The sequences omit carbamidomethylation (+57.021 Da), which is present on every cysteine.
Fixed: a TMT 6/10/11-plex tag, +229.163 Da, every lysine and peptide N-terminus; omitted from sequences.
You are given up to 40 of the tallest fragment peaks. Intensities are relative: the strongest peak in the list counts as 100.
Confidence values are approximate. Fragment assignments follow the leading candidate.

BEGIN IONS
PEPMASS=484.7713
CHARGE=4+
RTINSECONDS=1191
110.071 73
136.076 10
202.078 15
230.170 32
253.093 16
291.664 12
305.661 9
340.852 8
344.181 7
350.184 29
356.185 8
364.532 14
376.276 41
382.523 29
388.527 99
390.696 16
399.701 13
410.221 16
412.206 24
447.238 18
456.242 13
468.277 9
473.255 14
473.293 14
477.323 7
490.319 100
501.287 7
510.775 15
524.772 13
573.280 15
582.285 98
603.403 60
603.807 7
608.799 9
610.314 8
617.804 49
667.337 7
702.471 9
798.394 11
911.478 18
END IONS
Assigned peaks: y(2) at 490.319, b(8)^3 at 388.527, b(8)^2 at 582.285, imm. H at 110.071, y(3) at 603.403, b(9)^2 at 617.804, y(1) at 376.276, intact tag at 230.170, b(7)^3 at 350.184, b(9)^3 at 412.206, b(6)-18^2 at 447.238, b(6) at 911.478, internal HD at 253.093, b(5)-18^2 at 390.696, b(8)-18^2 at 573.280, b(2) at 473.255, y(2)-17 at 473.293, b(7)^2 at 524.772, b(5)^2 at 399.701, b(6)^2 at 456.242, b(5) at 798.394, b(9)-18^2 at 608.799, y(4) at 702.471, b(3)^2 at 305.661, b(4)^2 at 356.185, b(3) at 610.314, b(10)^2 at 667.337
Top hit: ENHTSIHDAVLNK, probability 50% / ENHTSLHDAVLNK, probability 50%
These differ only by I and L, which have the same mass.

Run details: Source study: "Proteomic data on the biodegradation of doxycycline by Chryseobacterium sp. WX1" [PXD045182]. Taxon: Chryseobacterium sp. P567. Recorded for this sample: strain: WX1; material: cells; time: 24 h; medium: doxycycline degradation medium. Cleavage enzyme: trypsin. Fragmentation: HCD; instrument: Orbitrap Exploris 480.